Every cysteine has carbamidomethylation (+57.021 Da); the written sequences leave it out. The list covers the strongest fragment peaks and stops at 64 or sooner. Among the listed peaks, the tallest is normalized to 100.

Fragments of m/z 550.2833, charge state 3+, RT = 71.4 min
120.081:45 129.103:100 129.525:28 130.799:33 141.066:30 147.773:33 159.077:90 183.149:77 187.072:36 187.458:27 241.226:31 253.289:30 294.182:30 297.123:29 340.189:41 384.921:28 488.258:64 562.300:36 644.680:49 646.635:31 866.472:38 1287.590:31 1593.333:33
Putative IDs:
* DAPIEWATKTNQKF (strong, 90%)
Modified residues: none
Theoretical neutral mass: 1647.8257 Da
Precursor mass error: +1.5 ppm
Matched intensity: 39%
Bonds covered: 4 of 13
Protein's organism: Trichoplusia ni
Neutral mass: 1647.828 Da
Order not shown by the fragments: D1-A2, P3-E5, W6-A7, T8-Q12, K13-F14
What each peak is: y2 (294.182), y7 (866.472), y9(2+) (562.300), y12(3+) (488.258), b2 (187.072), a2 (159.077), internal PIE (340.189), immonium F (120.081)

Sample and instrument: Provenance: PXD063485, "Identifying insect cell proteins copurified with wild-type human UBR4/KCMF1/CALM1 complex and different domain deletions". Derived from Trichoplusia ni. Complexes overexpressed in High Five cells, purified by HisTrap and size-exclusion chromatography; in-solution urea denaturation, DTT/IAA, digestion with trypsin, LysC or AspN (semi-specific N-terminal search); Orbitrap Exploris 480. Sample details: strain: High Five cells; material: purified recombinant human UBR4/KCMF1/CALM1 complex with copurified insect proteins; extract: HisTrap affinity and size-exclusion purification. Cleaved with Asp-N. Instrument = Orbitrap Exploris 480; fragmentation = HCD.